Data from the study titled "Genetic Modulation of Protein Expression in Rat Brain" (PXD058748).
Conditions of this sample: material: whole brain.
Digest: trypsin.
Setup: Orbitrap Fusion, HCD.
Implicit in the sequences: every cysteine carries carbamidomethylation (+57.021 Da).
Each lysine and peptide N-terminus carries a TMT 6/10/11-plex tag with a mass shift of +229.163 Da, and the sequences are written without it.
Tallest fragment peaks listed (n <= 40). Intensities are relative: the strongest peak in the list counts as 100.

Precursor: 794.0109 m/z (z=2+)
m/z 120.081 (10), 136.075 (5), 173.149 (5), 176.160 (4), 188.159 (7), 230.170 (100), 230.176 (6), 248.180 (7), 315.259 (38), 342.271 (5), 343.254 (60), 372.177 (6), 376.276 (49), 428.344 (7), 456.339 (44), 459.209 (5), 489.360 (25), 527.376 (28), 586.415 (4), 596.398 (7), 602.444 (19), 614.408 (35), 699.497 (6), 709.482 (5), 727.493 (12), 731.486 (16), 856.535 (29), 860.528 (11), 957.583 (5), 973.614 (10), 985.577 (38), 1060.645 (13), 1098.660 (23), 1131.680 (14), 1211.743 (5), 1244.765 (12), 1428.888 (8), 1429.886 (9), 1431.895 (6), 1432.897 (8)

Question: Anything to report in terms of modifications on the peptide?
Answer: No reportable modification.

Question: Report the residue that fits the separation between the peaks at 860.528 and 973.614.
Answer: Difference 113.086, in line with leucine or isoleucine (L/I) (residue mass 113.084).

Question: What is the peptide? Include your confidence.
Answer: LLASLEELIK
Est. probability: 0.99
Could also be: none found

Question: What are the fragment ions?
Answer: 376.276 (y1+), 489.360 (y2+), 602.444 (y3+), 731.486 (y4+), 860.528 (y5+), 973.614 (y6+), 1060.645 (y7+), 1131.680 (y8+), 1244.765 (y9+), 343.254 (b1+), 456.339 (b2+), 527.376 (b3+), 614.408 (b4+), 727.493 (b5+), 856.535 (b6+), 985.577 (b7+), 1098.660 (b8+), 1211.743 (b9+), 596.398 (b4-H2O+), 709.482 (b5-H2O+), 315.259 (a1+), 428.344 (a2+), 586.415 (a4+), 699.497 (a5+), 957.583 (a7+), 372.177 (internal LEE), 459.209 (internal SLEE), 230.170 (intact tag)

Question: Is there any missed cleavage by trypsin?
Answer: Missed cleavages: none.